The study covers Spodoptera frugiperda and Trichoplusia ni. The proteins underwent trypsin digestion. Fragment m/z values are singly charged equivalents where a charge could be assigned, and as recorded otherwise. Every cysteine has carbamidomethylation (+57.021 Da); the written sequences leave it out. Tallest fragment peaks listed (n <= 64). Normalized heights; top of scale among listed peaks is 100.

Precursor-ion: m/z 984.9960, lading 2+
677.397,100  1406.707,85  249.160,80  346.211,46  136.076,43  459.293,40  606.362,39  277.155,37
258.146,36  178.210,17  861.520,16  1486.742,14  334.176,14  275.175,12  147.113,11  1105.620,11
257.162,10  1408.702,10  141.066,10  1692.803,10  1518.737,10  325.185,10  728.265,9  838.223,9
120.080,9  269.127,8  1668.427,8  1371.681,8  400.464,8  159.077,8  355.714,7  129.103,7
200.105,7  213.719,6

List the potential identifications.
YIGTQGGGMDQAIAFLAQK (near certain)

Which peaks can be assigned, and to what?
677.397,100 [y6]  1406.707,85 [y14]  249.160,80 [a2]  346.211,46 [y3]  136.076,43 [immonium Y]  459.293,40 [y4]  606.362,39 [y5]  277.155,37 [b2]
258.146,36 [y2-NH3]  178.210,17 [none]  861.520,16 [y8]  1486.742,14 [none]  334.176,14 [b3]  275.175,12 [y2]  147.113,11 [y1]  1105.620,11 [none]
257.162,10 [y2-H2O]  1408.702,10 [none]  141.066,10 [int. GT-H2O]  1692.803,10 [none]  1518.737,10 [none]  325.185,10 [none]  728.265,9 [none]  838.223,9 [none]
120.080,9 [immonium F]  269.127,8 [none]  1668.427,8 [none]  1371.681,8 [none]  400.464,8 [none]  159.077,8 [int. GT]  355.714,7 [none]  129.103,7 [y1-H2O]
200.105,7 [int. QA]  213.719,6 [none]

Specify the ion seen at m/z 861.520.
m/z 861.520 = y8; the last 8 residues (AIAFLAQK), charge 1+.

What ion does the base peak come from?
Identity of m/z 677.397: y6 - the last 6 residues (AFLAQK), charge 1+.